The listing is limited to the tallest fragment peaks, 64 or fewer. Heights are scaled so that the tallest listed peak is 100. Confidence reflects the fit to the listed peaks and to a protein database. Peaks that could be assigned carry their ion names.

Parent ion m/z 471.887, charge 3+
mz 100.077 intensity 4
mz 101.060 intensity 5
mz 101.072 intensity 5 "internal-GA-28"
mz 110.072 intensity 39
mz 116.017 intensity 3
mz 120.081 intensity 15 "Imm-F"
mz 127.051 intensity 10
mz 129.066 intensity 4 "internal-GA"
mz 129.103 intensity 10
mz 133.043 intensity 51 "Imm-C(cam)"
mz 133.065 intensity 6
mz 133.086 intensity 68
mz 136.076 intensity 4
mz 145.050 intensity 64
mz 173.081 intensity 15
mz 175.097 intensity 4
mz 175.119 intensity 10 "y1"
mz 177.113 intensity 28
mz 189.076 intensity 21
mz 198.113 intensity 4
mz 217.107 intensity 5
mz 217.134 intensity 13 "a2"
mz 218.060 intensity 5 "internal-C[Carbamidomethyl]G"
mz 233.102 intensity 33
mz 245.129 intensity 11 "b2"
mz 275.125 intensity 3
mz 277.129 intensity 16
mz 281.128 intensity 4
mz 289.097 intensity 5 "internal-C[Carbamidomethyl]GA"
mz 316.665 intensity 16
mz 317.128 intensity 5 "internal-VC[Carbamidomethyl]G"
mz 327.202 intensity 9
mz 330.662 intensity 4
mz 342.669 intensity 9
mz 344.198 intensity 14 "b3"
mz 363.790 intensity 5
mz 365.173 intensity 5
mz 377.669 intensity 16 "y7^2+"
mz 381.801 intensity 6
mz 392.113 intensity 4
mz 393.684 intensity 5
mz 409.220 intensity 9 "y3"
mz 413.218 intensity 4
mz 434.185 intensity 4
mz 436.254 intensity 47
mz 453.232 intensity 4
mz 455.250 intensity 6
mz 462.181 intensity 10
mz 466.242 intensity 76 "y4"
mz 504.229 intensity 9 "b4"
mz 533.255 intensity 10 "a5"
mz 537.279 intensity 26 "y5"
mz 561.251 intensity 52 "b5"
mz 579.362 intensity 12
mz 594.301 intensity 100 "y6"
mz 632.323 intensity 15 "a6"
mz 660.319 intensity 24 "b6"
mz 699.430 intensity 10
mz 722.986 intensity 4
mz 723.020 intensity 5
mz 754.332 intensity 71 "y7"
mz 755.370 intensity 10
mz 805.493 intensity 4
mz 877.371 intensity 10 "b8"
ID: PFVC[Carbamidomethyl]GVC[Carbamidomethyl]GAGFSR
Estimated confidence: 99%
Runners-up: none
Formula: C61H92N18O17S2 | Monoisotopic mass: 1412.6329 Da | Bonds covered: 10 of 12 | Source protein: Zinc finger protein 316 (ZNF316, A6NFI3) | Position in protein: 774-786 | Species: Homo sapiens | Precursor neutral mass: 1412.639 Da | Order not fixed by the main ion series: P1-F2, F11-S12

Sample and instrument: The sample under study is from Homo sapiens. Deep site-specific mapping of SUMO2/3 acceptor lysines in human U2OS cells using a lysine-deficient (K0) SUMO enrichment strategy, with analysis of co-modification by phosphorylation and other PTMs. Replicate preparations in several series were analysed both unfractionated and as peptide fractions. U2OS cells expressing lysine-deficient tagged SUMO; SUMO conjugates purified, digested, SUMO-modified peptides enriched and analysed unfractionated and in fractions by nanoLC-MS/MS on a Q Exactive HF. Conditions of this sample: strain: U2OS; material: cells; method: Q Exactive HF; fraction: F6. Digest: trypsin. The technique used to fragment the peptides was HCD.